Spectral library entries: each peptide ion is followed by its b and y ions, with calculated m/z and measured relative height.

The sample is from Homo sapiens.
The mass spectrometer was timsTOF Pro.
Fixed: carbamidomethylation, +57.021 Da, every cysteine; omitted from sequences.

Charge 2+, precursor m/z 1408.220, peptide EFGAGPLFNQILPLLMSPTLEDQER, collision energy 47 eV
559.251;579 b6
672.335;464 b7
987.474;543 y8
1061.505;579 b10
1074.506;736 y9
1174.589;158 b11
1205.547;999 y10
1287.673;517 b12
1431.715;350 y12

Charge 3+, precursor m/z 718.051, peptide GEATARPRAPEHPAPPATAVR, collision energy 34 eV
258.108;430 b3
342.177;470 b7++
345.224;52 y3
568.794;105 b11++
861.979;784 y16++
897.498;349 y17++
948.022;999 y18++

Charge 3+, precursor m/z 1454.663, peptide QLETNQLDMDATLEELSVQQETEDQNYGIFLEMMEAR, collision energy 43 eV
371.193;797 b3
375.199;999 y3
472.240;872 b4
586.283;670 b5
637.280;961 y5
766.322;607 y6
879.406;670 y7
942.453;759 b8
1026.475;822 y8
1102.485;126 y18++
1166.515;961 y19++
1188.520;114 b10
1196.580;898 y10
1259.565;986 y21++
1445.150;518 y24++

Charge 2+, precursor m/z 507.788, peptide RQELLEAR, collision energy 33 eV
246.156;999 y2
414.210;263 b3
488.283;421 y4
527.294;237 b4
601.367;421 y5
640.378;585 b5
730.409;631 y6
769.420;375 b6
840.457;526 b7
858.468;559 y7

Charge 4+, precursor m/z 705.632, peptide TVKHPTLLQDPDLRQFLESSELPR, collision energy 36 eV
466.277;972 b4
567.319;832 b10++
601.330;545 y5
664.378;356 b6
681.362;448 y11++
688.362;432 y6
737.904;999 y12++
777.462;367 b7
817.405;65 y7
843.944;589 y14++
890.546;410 b8
901.458;545 y15++
945.515;529 b16++
965.487;519 y16++
1133.631;205 b10

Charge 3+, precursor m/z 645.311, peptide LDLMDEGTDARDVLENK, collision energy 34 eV
342.202;683 b3
390.198;162 y3
503.282;595 y4
602.351;441 y5
609.310;610 y11++
673.831;698 y12++
731.344;999 y13++
796.865;566 y14++
853.407;918 y15++
910.920;918 y16++
1217.612;478 y11

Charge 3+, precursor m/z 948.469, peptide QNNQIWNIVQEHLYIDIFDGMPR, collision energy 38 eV
272.172;674 y2
460.234;619 y4
485.210;349 b4
575.261;387 y5
598.294;449 b5
722.329;542 y6
738.869;465 y12++
752.868;635 b12++
784.374;465 b6
809.410;751 b13++
835.413;372 y7
867.419;899 y14++
898.417;325 b7
916.954;728 y15++
950.440;356 y8
973.496;511 y16++
1011.501;472 b8
1030.517;999 y17++
1061.539;511 b17++
1110.569;163 b9
1123.557;767 y18++
1226.587;635 y10
1301.150;534 y21++
1358.171;395 y22++

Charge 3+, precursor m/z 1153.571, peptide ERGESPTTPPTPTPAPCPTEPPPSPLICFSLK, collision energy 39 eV
478.228;68 b9++
1153.548;398 b11
1153.582;999 y21++
1402.206;533 y26++
1450.732;563 y27++
1585.829;421 y14